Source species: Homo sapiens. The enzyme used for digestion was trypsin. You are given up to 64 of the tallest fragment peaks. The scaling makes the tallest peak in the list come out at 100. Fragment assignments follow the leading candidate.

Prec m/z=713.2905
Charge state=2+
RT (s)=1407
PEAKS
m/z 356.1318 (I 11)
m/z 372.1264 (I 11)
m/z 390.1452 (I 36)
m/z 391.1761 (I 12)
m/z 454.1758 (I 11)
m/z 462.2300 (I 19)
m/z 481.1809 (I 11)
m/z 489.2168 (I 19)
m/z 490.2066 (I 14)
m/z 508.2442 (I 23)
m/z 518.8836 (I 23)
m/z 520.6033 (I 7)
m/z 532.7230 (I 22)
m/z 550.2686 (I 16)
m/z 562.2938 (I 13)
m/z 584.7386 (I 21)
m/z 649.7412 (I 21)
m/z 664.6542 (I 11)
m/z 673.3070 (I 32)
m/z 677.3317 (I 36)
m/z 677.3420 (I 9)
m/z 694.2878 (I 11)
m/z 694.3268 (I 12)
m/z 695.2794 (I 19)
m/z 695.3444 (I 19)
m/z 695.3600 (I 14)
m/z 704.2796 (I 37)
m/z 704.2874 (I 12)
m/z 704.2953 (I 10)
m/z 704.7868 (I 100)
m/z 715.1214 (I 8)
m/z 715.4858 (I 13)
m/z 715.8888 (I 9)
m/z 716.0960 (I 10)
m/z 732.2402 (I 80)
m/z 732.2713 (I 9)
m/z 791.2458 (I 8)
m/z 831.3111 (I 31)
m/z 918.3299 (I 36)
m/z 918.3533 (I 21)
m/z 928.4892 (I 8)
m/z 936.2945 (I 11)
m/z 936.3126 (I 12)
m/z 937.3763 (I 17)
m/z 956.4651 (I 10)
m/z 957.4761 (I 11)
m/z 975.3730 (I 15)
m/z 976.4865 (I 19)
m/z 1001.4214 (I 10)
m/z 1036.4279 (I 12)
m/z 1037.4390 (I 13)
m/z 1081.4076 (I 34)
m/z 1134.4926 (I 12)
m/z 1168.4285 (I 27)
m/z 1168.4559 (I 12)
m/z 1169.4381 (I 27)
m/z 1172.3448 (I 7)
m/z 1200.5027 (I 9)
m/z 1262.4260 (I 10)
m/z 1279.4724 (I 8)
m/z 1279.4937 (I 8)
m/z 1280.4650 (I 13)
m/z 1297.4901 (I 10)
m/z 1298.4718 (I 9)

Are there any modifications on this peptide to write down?
Yes, the following: phosphorylation on Y7 and phosphorylation on Y9.

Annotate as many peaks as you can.
390.1452 → y2
489.2168 → y3
508.2442 → b4
694.3268 → b6
704.2874 → prec-H2O²⁺
704.7868 → prec-NH3²⁺
732.2402 → y4
831.3111 → y5
918.3299 → y6
937.3763 → b7
1036.4279 → b8
1037.4390 → b8+i
1081.4076 → y7
1168.4285 → y8
1169.4381 → y8+i
1262.4260 → b9-NH3
1279.4724 → b9
1280.4650 → y9-NH3
1297.4901 → y9

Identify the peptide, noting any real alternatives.
- KESYSVY(ph)VY(ph)K, probability 0.99

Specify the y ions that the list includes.
y2, y3, y4, y5, y6, y7, y8 and y9.

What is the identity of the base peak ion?
The m/z 704.7868 peak is prec-NH3²⁺, meaning the whole peptide after loss of ammonia.

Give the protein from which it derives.
Histone H2B type 1-D (H2BC5, P58876), residues 35 to 44 (not unique: other genes encoding it, 8).